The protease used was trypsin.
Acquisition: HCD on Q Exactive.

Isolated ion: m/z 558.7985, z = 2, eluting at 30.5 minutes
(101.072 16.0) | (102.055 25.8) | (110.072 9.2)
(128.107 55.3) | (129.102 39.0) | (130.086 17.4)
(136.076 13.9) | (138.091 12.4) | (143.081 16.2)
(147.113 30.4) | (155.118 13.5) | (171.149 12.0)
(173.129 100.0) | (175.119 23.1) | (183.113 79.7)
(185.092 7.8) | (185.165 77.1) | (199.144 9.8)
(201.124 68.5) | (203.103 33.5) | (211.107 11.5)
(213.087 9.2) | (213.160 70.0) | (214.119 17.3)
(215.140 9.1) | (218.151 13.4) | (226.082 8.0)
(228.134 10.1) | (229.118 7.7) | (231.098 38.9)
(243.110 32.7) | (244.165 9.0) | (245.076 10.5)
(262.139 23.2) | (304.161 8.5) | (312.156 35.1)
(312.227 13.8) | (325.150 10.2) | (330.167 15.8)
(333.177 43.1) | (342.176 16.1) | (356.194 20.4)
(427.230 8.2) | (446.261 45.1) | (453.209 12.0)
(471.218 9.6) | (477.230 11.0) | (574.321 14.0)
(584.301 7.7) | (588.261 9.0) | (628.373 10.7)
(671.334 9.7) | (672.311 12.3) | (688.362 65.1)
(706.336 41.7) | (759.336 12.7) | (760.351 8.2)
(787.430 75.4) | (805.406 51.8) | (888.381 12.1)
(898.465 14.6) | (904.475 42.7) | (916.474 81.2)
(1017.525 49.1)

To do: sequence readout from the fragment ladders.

Precursor m/z 558.7985 at 2+ works out to 1115.582 Da neutral mass.

y ions: C-terminus first, starting mass water plus a proton (19.018):
y1 147.113: +128.095 = K
y2 262.139: +115.026 = D
y3 333.177: +71.038 = A
y4 446.261: +113.084 = L/I
y5 574.321: +128.060 = Q
y6 688.362: +114.041 = N
y7 787.430: +99.068 = V
y8 916.474: +129.044 = E
y9 1017.525: +101.051 = T
End of the y ladder to MH+: 99.06 = V

Beginning at a proton (1.007), read the b ions from the N-terminus:
b2 201.124: +200.117 = possibly L/I + S, or T + V
b3 330.167: +129.043 = E
b? 671.334: +341.167 = a stretch of undetermined residues

The spectrum is assigned to VTEVNQLADK, calculated mass 1115.582 Da. The masses do not tell L from I, so that choice is not read from the ladders.

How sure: very high
Fragment ions: 173.13 = a2 | 916.47 = y8 | 183.11 = b2-H2O | 787.43 = y7 | 201.12 = b2 | 688.36 = y6 | 1017.53 = y9 | 446.26 = y4 | 333.18 = y3 | 129.10 = y1-H2O | 231.10 = internal TE | 312.16 = b3-H2O | 203.10 = internal TE-CO | 243.11 = internal NQ | 147.11 = y1 | 102.06 = immonium E | 262.14 = y2 | 356.19 = internal NQL | 130.09 = y1-NH3 | 214.12 = internal VN | 342.18 = internal VNQ | 101.07 = immonium Q | 330.17 = b3 | 898.47 = y8-H2O | 574.32 = y5 | 211.11 = internal EV-H2O | 671.33 = b6 | 471.22 = internal EVNQ | 213.09 = internal TE-H2O | 427.23 = internal NQLA | 229.12 = internal EV